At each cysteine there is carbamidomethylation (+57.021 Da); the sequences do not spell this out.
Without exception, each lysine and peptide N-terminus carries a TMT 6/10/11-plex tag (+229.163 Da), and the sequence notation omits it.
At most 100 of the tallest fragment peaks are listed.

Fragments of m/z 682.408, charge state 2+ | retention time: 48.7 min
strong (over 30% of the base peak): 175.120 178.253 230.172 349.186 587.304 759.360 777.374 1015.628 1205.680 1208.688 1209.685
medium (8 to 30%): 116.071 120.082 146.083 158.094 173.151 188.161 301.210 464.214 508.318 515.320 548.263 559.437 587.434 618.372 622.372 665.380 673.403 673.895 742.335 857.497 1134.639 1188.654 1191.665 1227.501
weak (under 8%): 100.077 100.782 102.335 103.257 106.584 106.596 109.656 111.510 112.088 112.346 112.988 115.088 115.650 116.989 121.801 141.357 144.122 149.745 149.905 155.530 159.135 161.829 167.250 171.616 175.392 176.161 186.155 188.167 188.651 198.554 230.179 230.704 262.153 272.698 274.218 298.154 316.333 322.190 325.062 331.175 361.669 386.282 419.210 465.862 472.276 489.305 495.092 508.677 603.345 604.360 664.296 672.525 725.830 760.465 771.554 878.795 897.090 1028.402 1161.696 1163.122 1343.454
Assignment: KLAEDSSR [confident]
PTMs: only the fixed ones
Formula: C52[13C]8H104N14[15N]2O19
Calculated mass: 1362.7873 Da
Protein: Methyl-accepting chemotaxis sensory transducer (Dhaf_4516, B8FWL9)
Residues: 217-224
Species: Desulfitobacterium hafniense
Neutral mass: 1362.801 Da
Fragment matches: 112.088 R-NH3 immonium; 158.094 y1-NH3; 175.120 y1; 230.172 cleaved tag; 262.153 y2; 331.175 y3-H2O; 349.186 y3; 464.214 y4; 508.318 b5++; 559.437 a1; 587.434 b1; 664.296 y6; 672.525 a2; 673.403 prec-H2O++; 673.895 prec-NH3++; 771.554 b3; 777.374 y7; 1015.628 b5

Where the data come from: Material from Desulfitobacterium hafniense DCB-2 was analysed. The sample: strain: DCB-2; material: cells; extract: OFF-Gel peptide fraction; fraction: 07. Digestion enzyme: trypsin. The fragmentation method was HCD, and the measurements were made on Orbitrap Fusion Lumos.